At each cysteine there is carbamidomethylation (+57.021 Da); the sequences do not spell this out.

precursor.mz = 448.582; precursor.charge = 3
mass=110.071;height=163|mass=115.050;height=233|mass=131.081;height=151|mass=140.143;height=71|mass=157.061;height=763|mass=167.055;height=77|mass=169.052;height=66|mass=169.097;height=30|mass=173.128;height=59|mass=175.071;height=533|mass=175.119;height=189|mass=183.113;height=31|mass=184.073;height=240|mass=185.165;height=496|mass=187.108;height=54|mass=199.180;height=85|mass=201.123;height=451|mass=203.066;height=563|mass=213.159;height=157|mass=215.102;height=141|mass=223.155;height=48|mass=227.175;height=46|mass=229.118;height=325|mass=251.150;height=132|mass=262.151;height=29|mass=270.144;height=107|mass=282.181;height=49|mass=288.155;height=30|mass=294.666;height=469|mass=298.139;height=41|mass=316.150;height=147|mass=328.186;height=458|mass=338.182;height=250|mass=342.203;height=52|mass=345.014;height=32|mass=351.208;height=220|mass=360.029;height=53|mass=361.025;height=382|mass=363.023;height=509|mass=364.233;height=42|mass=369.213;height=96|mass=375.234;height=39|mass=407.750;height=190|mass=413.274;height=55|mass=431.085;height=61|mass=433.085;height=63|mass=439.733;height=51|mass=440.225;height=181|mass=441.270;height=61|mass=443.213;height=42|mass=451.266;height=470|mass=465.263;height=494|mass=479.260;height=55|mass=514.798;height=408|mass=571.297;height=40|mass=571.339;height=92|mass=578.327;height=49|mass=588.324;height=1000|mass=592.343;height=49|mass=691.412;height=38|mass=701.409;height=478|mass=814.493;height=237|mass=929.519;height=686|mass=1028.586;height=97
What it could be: {"SDLVDLLHLYR": "high"}
Mods: none | Calculated monoisotopic mass: 1342.7245 Da | Matched intensity: 73% | Bonds covered: 9 of 10 | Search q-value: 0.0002 | Taxon: Phaffia rhodozyma | Residues whose order the peaks leave open: S1-D2
Fragment assignments: {"y4": 588.32, "y7": 929.52, "b2": 203.07, "a2": 175.07, "int. LV-CO": 185.17, "y7++": 465.26, "y5": 701.41, "y3": 451.27, "y4++": 294.67, "int. DLV": 328.19, "int. DL-CO": 201.12, "y8++": 514.80, "int. DL": 229.12, "y2": 338.18, "y6": 814.49, "y5++": 351.21, "y6++": 407.75, "y1": 175.12, "Imm-H": 110.07, "int. LV": 213.16, "b3": 316.15, "int. VD": 215.10, "int. LH": 251.15, "y8": 1028.59, "y9++": 571.34, "int. LL-CO": 199.18, "int. LVDL": 441.27, "int. DLLH": 479.26, "int. VD-CO": 187.11, "int. DLL": 342.20, "int. LH-CO": 223.16, "int. LL": 227.18, "int. DLVD": 443.21, "int. LLH": 364.23, "b3-H2O": 298.14, "y4-NH3": 571.30, "a3": 288.16}

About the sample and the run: The sample under study is from Phaffia rhodozyma. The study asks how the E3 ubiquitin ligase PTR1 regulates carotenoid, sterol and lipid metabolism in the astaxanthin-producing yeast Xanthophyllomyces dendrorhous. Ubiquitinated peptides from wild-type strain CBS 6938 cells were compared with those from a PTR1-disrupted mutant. The protease used was trypsin. Mass spectrometer Q Exactive HF-X, fragmentation HCD.